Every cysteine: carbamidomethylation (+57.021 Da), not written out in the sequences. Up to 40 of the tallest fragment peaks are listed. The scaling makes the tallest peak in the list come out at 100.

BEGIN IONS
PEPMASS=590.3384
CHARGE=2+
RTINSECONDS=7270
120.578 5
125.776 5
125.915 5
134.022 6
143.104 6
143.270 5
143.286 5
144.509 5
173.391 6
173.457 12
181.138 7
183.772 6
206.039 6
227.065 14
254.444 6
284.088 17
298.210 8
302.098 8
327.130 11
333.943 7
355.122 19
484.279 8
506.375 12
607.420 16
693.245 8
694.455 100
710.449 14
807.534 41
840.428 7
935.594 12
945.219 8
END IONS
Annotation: y1 at 181.138 | y4 at 506.375 | y5 at 607.420 | y6 at 694.455 | y7 at 807.534 | y9 at 935.594 | b3 at 302.098 | b2-H2O at 227.065 | b3-H2O at 284.088 | b4-H2O at 355.122
Sequences that fit:
- EDGAISTIVLR[Label:13C(6)], 0.99
Modified residues: a heavy SILAC label on R11; Molecular formula: C44[13C]6H88N14O18; From protein: T-complex protein 1 subunit theta (CCT8, P50990); Precursor neutral mass: 1178.662 Da

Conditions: The biological source of the sample is Homo sapiens. Experimental condition: strain: HEK293T; material: cells; extract: FLAG pull-down of PP7-tagged RNA. Digestion enzyme: trypsin. Instrument: Orbitrap Fusion; fragmentation: HCD.